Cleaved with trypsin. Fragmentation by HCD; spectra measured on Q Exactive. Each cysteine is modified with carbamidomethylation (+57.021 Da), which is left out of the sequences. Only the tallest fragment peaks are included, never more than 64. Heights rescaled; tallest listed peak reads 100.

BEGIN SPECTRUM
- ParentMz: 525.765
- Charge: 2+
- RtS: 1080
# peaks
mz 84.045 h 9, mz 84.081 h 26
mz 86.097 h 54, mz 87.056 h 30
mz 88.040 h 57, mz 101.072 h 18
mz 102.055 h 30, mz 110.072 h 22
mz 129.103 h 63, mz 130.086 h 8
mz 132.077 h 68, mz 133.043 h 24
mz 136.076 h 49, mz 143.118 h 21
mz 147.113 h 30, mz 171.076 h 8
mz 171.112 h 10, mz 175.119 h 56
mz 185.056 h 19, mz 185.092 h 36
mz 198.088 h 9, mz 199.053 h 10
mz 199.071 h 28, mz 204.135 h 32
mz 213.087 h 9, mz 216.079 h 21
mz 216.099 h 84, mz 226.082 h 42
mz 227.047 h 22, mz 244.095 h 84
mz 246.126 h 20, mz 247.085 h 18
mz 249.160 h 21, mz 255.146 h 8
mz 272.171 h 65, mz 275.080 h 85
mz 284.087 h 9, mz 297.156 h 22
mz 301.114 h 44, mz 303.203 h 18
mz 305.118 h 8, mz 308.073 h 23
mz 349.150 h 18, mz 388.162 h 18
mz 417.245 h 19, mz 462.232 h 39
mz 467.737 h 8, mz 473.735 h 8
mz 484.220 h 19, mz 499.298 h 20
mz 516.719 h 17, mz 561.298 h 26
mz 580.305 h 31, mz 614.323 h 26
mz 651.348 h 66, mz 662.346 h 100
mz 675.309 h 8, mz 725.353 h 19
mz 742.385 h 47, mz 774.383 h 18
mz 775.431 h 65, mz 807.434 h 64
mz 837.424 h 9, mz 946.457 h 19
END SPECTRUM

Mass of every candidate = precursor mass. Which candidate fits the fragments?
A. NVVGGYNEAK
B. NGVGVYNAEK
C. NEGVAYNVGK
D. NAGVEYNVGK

Option C. Ion matches (b and y): 2 for A, 1 for B, 9 for C and 5 for D.

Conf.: confident
Explained peaks:
| m/z | ion |
|---|---|
| 147.113 | y1+ |
| 204.135 | y2+ |
| 303.203 | y3+ |
| 417.245 | y4+ |
| 580.305 | y5+ |
| 651.348 | y6+ |
| 807.434 | y8+ |
| 244.095 | b2+ |
| 301.114 | b3+ |
| 129.103 | y1-H2O+ |
| 130.086 | y1-NH3+ |
| 226.082 | b2-H2O+ |
| 284.087 | b3-NH3+ |
| 87.056 | a1+ |
| 216.099 | a2+ |
| 349.150 | internal AYN |
| 84.045 | immonium E-H2O |
| 84.081 | immonium K-NH3 |
| 102.055 | immonium E |
| 136.076 | immonium Y |